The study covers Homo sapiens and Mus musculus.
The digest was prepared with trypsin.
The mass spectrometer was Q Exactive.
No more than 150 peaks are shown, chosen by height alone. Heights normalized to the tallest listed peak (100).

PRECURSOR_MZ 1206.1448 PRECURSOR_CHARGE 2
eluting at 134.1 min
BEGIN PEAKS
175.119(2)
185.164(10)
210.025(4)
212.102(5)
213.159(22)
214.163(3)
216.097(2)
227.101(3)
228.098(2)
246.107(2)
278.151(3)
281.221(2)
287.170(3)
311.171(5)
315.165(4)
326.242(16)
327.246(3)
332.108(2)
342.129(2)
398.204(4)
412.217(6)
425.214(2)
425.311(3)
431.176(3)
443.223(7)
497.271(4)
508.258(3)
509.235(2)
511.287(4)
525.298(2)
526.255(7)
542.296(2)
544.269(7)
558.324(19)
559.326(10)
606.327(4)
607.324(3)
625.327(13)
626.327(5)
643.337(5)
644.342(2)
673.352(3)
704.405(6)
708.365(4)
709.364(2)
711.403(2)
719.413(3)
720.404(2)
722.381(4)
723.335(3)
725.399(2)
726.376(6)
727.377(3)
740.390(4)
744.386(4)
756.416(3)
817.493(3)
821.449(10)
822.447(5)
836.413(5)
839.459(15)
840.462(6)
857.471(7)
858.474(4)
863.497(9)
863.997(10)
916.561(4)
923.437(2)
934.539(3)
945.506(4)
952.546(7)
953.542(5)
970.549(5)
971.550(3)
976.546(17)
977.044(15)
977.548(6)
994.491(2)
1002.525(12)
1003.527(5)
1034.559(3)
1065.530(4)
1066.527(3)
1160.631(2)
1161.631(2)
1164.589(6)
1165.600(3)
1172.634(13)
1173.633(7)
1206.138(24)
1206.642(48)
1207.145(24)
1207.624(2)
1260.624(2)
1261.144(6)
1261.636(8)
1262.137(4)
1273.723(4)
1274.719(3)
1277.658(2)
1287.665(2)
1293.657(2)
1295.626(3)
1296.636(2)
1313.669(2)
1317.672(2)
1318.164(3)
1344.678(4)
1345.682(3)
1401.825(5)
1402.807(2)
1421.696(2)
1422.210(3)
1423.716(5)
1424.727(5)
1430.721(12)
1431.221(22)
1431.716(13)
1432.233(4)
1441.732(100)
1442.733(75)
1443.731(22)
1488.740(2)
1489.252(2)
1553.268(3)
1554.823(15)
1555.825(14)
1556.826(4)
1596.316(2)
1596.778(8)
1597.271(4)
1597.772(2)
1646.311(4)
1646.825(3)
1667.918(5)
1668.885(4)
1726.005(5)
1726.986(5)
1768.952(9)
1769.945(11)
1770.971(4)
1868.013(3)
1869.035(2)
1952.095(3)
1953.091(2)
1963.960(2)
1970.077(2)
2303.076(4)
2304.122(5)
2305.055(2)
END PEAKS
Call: SSAVDPEPQVKLEDVLPLAFTR
P(correct): 90%
Also possible: n/a
Mods: none; Chemical formula: C108H175N27O35; Monoisotopic mass: 2410.2744 Da; Matched intensity: 19%; Species: Homo sapiens; Order not shown by the fragments: S1-A3, V4-D5, P6-E7, P8-V10, E13-D14, P17-T21
Marked peaks:
175.119,y1
228.098,b3-H2O
246.107,b3
704.405,y6
817.493,y7
863.497,y15 2+
863.997,y15 2+ M+1
916.561,y8
976.546,y17 2+
977.044,y17 2+ M+1
977.548,y17 2+ M+2
1160.631,y10
1161.631,y10 M+1
1206.138,prec 2+
1206.642,prec 2+ M+1
1207.145,prec 2+ M+2
1273.723,y11
1274.719,y11 M+1
1401.825,y12
1726.005,y15
1952.095,y17
1953.091,y17 M+1
Likely co-fragmented peptide: VLIVSEDPELPYMRPPLSKELWFSDDPNVTK, 3+, precursor 1205.62. Ions: b2 213.159, b3 326.242, b4 425.311, y5 558.324, y6 673.352, b7 756.416